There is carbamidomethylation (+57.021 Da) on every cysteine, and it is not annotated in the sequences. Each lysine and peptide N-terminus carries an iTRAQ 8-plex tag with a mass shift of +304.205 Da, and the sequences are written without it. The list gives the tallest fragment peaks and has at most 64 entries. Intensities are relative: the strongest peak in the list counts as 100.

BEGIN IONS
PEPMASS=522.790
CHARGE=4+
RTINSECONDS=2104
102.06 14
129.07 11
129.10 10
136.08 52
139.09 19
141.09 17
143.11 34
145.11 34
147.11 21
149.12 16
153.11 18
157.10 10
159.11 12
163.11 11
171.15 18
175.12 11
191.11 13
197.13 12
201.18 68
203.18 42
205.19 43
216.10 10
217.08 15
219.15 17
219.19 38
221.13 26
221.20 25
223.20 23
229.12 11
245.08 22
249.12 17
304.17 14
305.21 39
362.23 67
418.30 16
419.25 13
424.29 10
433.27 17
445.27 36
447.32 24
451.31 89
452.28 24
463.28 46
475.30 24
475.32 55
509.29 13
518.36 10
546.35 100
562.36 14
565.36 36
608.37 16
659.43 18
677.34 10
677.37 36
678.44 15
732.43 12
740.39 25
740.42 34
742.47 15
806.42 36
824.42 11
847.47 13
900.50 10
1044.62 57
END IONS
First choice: GTVDEFSGAELLNK
Confidence: very high, 99%
Bond coverage: 8 of 13; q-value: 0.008; Source protein: X-prolyl aminopeptidase 2 (XPNPEP2, A0ABI7W527); Neutral mass: 2087.131 Da
Assignments: immonium E = 102.06 | internal SGA = 216.10 | b1 = 362.23 | b2-H2O = 445.27 | y1 = 451.31 | y5-NH3(2+) = 452.28 | b2 = 463.28 | b3 = 562.36 | y2 = 565.36 | b4 = 677.37 | y3 = 678.44 | b5 = 806.42

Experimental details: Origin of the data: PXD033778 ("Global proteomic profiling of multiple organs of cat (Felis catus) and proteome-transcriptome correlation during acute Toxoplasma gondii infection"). Biological source: Felis catus. enzyme=trypsin. Instrument | TripleTOF 5600.